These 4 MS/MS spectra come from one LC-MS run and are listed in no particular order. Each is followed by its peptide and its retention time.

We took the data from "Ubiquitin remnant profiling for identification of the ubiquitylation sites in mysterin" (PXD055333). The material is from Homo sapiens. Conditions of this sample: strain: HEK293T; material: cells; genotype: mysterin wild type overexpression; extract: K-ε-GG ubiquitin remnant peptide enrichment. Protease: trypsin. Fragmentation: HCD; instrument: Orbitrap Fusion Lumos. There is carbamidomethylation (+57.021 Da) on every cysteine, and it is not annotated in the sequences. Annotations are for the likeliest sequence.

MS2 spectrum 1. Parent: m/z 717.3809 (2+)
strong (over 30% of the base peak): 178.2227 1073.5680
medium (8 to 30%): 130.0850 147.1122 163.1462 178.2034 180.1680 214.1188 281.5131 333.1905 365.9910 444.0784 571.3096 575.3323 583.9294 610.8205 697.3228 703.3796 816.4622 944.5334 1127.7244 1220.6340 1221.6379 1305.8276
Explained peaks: {"y7": 1073.5680, "y6": 944.5334, "b3": 214.1188, "y3": 575.3323, "y4": 703.3796, "y8 isotope": 1221.6379, "y5": 816.4622, "y8": 1220.6340, "y2": 333.1905, "y8++": 610.8205, "y1": 147.1122, "y1-NH3": 130.0850}
Likeliest peptide: AAAFEQLQK(+114.04)WK
Confidence in the match: near certain, 99%
tR = 59.7 min

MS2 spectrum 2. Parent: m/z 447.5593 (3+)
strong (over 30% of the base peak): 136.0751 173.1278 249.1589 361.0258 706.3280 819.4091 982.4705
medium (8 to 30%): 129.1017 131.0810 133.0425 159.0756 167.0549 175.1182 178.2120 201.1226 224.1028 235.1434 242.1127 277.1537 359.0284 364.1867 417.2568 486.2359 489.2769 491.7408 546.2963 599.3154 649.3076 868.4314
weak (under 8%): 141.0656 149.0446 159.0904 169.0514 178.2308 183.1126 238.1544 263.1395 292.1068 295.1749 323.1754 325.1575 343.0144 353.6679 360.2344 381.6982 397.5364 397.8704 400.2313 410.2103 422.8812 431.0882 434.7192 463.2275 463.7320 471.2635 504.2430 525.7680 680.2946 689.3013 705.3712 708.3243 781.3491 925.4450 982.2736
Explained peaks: {"y4": 706.3280, "internal TV-CO": 173.1278, "imm(Y)": 136.0751, "y6": 982.4705, "y5": 819.4091, "internal YL-CO": 249.1589, "y3": 546.2963, "a2": 131.0810, "internal TV": 201.1226, "y2": 417.2568, "b3-H2O": 242.1127, "b2": 159.0756, "imm(C(cam))": 133.0425, "internal VY-CO": 235.1434, "y1": 175.1182, "internal YL": 277.1537, "y6++": 491.7408, "internal TVY": 364.1867, "internal VY": 263.1395, "b2-H2O": 141.0656, "y4++": 353.6679, "y5++": 410.2103, "y4-NH3": 689.3013, "b5-H2O": 504.2430, "y2-NH3": 400.2313, "internal TV-H2O": 183.1126}
Likeliest peptide: GTTVYLCEK(+114.04)R
Confidence in the match: near certain, 99%
tR = 42.4 min

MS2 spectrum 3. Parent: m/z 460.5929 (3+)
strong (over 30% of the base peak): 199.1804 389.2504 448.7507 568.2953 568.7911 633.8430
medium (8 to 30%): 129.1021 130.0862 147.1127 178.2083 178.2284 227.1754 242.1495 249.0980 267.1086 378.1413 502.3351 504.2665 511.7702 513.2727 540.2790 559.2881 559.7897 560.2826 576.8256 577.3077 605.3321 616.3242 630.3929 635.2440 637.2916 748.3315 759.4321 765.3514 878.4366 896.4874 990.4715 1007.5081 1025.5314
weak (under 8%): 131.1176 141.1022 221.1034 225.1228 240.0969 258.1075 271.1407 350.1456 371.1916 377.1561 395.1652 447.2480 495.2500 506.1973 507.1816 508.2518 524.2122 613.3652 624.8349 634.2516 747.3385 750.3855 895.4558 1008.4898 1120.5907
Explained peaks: {"y8-NH3++": 568.7911, "y9++": 633.8430, "a2": 199.1804, "y8-H2O++": 568.2953, "y6++": 448.7507, "y2": 389.2504, "y6": 896.4874, "y5": 759.4321, "y1": 147.1127, "y1-H2O": 129.1021, "b2": 227.1754, "internal LQ": 242.1495, "y7": 1025.5314, "y7++": 513.2727, "y7-H2O++": 504.2665, "y3": 502.3351, "b7": 878.4366, "y1-NH3": 130.0862, "y4": 630.3929, "internal EH": 267.1086, "internal EH-H2O": 249.0980, "internal LQEH": 508.2518, "y4-NH3": 613.3652, "internal QE-H2O": 240.0969, "internal QEH": 395.1652, "internal QE": 258.1075, "y9-H2O++": 624.8349, "internal QEH-H2O": 377.1561, "internal LQE": 371.1916, "internal QEHE": 524.2122}
Likeliest peptide: ILQEHEQIK(+114.04)K
Confidence in the match: near certain, 99%
tR = 36.5 min

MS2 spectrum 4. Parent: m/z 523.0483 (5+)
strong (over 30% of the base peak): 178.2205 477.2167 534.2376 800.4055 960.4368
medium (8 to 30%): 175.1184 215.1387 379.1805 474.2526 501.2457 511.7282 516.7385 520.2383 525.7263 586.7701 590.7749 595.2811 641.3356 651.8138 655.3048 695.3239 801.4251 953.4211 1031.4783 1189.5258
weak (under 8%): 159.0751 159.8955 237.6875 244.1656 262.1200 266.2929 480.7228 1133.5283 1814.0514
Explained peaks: {"b10++": 534.2376, "y6": 960.4368, "b9++": 477.2167, "y5": 800.4055, "y7": 1031.4783, "b10-NH3++": 525.7263, "y10++": 651.8138, "y3": 501.2457, "b12++": 655.3048, "y9++": 595.2811, "b9": 953.4211, "y9": 1189.5258, "y9-NH3++": 586.7701, "b11++": 590.7749, "b6": 695.3239, "y1": 175.1184, "b2": 159.0751, "y6++": 480.7228}
Likeliest peptide: TGVHHYSGNNIELGTACGK(+114.04)YYR
Confidence in the match: near certain, 99%
tR = 50.6 min